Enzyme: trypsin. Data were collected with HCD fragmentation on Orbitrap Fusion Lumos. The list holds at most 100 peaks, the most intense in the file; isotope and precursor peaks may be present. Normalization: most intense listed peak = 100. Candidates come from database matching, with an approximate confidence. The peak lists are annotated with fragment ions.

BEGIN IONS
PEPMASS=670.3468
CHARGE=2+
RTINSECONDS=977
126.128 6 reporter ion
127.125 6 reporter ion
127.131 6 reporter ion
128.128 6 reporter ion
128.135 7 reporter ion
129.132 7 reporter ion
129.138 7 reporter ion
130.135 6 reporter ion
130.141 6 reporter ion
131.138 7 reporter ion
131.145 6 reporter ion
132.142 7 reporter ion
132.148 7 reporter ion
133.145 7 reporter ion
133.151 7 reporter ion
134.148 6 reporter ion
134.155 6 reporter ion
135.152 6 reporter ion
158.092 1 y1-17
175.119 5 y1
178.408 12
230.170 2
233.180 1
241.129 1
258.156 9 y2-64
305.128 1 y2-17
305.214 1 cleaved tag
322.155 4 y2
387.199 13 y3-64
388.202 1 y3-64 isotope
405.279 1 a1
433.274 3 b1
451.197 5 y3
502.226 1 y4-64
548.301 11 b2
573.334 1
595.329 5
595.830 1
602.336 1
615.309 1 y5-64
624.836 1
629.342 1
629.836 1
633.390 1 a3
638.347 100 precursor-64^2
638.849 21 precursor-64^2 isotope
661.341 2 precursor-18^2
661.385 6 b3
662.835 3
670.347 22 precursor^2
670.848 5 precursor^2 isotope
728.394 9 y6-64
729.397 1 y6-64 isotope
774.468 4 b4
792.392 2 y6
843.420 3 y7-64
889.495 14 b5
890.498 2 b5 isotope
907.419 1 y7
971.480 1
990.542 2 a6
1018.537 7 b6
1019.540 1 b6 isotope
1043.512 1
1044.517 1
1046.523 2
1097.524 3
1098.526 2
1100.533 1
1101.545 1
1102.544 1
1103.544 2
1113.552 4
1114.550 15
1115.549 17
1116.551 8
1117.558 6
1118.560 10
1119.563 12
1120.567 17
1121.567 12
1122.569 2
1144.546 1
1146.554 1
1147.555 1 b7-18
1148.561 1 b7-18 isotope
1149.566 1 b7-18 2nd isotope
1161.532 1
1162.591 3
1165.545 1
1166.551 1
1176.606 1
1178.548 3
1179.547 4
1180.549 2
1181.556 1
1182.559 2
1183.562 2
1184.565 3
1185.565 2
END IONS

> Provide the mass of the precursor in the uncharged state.
By the relation M = (m/z − 1.00728) × 2, M is 1338.679 Da.

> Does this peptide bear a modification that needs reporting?
Yes; a TMTpro tag on the N-terminus and oxidation on M7.

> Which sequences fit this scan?
[+304.2071]-QDILDEM[+15.9949]R (0.99)

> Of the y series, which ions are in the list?
y1, y2, y3, y6 and y7.